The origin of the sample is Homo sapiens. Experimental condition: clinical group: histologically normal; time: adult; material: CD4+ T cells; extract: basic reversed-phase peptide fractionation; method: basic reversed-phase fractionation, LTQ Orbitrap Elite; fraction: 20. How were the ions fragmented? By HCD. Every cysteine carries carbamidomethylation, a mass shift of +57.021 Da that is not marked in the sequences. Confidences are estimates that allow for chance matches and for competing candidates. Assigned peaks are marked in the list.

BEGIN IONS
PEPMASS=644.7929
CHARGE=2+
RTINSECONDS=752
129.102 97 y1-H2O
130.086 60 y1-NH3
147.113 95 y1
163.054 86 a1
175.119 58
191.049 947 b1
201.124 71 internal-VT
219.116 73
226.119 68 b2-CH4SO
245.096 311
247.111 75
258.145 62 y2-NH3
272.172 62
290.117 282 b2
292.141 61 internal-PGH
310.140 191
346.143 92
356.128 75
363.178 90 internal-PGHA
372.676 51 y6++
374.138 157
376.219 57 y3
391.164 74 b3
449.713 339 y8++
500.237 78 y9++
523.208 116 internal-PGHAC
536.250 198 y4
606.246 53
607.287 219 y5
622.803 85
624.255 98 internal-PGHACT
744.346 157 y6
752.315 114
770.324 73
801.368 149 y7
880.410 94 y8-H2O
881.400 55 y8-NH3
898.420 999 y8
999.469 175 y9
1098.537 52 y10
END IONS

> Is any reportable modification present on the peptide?
Yes, specifically carbamylation on the N-terminus and oxidation on M1.

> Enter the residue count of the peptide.
A total of 11 residues.

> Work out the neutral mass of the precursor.
Result 1287.571 Da; calc: (m/z − 1.00728) × 2.

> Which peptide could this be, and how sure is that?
{"[Carbamyl]-M[Oxidation]VTPGHACTQK": "high, 99%"}

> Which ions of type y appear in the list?
y1, y3, y4, y5, y6, y7, y8, y9 and y10.

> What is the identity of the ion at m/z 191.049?
The ion b1 gives the peak at m/z 191.049; it corresponds to the first residue (M), charge 1+.

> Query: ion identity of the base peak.
The signal at m/z 898.420 is annotated y8: the last 8 residues (PGHACTQK), charge 1+.